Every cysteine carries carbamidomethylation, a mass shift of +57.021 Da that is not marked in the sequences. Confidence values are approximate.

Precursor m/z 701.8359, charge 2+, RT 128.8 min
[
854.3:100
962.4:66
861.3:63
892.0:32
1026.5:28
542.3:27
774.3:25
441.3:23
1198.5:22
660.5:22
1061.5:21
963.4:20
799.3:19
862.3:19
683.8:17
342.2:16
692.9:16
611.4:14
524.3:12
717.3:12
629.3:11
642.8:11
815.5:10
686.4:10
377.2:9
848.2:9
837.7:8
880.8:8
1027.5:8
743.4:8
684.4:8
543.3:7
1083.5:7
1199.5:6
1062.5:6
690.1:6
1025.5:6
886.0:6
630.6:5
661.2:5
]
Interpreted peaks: 377.2 (y3), 660.5 (y5), 717.3 (y6), 774.3 (y7), 861.3 (y8), 962.4 (y9), 1061.5 (y10), 342.2 (b3), 441.3 (b4), 542.3 (b5), 629.3 (b6), 686.4 (b7), 743.4 (b8), 1026.5 (b10), 1083.5 (b11), 1198.5 (b12), 524.3 (b5-H2O), 611.4 (b6-H2O), 692.9 (p-H2O^2+), 543.3 (b5 isotope), 862.3 (y8 isotope), 963.4 (y9 isotope), 1027.5 (b10 isotope), 1062.5 (y10 isotope), 1199.5 (b12 isotope)
Match: VIEVTSGGPWGDW
Confidence in the match: 99%
Mods: none
Elemental formula: C65H91N15O20
Precursor mass error: +0.5 ppm
Matched intensity: 66%
Protein match: Vitelline membrane outer layer protein 1 homolog (VMO1, Q7Z5L0)
Residues: 35-47
Species: Homo sapiens
Observed mass: 1401.657 Da
Residues the ladder does not order: V1-E3, P9-W10

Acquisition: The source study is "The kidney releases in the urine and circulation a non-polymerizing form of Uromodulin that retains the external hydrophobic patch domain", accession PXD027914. Species sampled: Homo sapiens. Protein cleavage by chymotrypsin. Fragmentation type: CID. Fragments were measured at unit resolution, so match them within 0.5 m/z.